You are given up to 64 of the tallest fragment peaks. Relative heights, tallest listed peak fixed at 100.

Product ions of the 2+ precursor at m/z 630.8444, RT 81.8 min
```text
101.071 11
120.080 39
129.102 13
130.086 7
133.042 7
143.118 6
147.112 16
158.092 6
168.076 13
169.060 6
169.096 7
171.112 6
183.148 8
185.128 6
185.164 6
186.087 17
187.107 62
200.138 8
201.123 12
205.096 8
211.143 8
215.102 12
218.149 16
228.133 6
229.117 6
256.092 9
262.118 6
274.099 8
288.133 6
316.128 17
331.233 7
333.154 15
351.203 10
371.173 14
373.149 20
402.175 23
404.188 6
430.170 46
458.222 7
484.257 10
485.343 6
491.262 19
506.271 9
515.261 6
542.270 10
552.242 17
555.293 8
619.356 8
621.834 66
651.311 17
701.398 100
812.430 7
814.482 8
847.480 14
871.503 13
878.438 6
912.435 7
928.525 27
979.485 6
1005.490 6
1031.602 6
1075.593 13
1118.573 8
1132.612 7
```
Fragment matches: 101.071: a1, 120.080: Imm-F, 129.102: y1-H2O, 130.086: y1-NH3, 133.042: Imm-C(cam), 143.118: GL-CO internal, 147.112: y1, 158.092: a2, 168.076: b2-H2O, 169.060: b2-NH3, 171.112: GL internal, 183.148: LP-CO internal, 185.128: IA internal, 186.087: b2, 200.138: y2-H2O, 201.123: y2-NH3, 205.096: GF internal, 211.143: LP internal, 218.149: y2, 228.133: GGL internal, 262.118: GFG internal, 316.128: b3-NH3, 331.233: y3, 333.154: b3, 351.203: y6^2+, 371.173: PIC[+57.0215] internal, 373.149: b4-NH3, 430.170: b5-NH3, 484.257: LPIC[+57.0215] internal, 491.262: y4, 542.270: b6-H2O, 555.293: PIC[+57.0215]IA internal, 621.834: parent-H2O^2+, 701.398: y6, 814.482: y7, 871.503: y8, 912.435: b9-H2O, 928.525: y9, 1075.593: y10, 1132.612: y11
Proposed peptide: QGFGGLPIC[+57.0215]IAK
Probability: 0.99
Elemental formula: C57H93N15O15S
Monoisotopic mass: 1259.6696 Da
Error: +3.7 ppm
Explained intensity: 70%
Backbone bonds with an ion: 10 of 11
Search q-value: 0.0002
Species: Marchantia polymorpha
Measured neutral mass: 1259.674 Da

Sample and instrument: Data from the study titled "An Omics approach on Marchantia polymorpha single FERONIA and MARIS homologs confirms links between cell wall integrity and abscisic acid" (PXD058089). Taxonomy: Marchantia polymorpha. Sample conditions: run type: fraction series; material: thallus with rhizoids; pooled conditions: Tak-1, Tak-2, Mpfer-1, Mpmri-1; extract: strong cation exchange fractionation; fraction: SCX fraction 6. Digestion was done with trypsin. Note that the data were acquired on Q Exactive Plus with HCD fragmentation.